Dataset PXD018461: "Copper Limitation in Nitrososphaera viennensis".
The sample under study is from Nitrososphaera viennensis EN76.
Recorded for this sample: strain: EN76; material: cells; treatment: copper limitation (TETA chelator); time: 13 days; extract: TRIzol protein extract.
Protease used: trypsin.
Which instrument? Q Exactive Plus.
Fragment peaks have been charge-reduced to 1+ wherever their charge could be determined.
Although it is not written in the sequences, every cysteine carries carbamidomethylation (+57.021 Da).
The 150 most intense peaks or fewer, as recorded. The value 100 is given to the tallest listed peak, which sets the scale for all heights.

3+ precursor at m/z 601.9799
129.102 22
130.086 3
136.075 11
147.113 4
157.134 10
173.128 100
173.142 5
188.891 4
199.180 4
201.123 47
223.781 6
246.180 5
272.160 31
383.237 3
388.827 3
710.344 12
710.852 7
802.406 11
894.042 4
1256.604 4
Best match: SIAIYSDEDTRAVHVK
Estimated probability: 0.90
Modified residues: none
Molecular formula: C78H126N22O27
Calculated mass: 1802.9163 Da
Species: Nitrososphaera viennensis
Order not shown by the fragments: S1-I2, S6-V13
Ions assigned: 129.102 -> y1-H2O, 130.086 -> y1-NH3, 136.075 -> Y immonium, 147.113 -> y1, 173.128 -> a2, 201.123 -> b2, 246.180 -> y2, 272.160 -> b3, 383.237 -> y3, 710.344 -> y12 2+, 710.852 -> y12 2+ isotope, 802.406 -> y14 2+, 1256.604 -> y11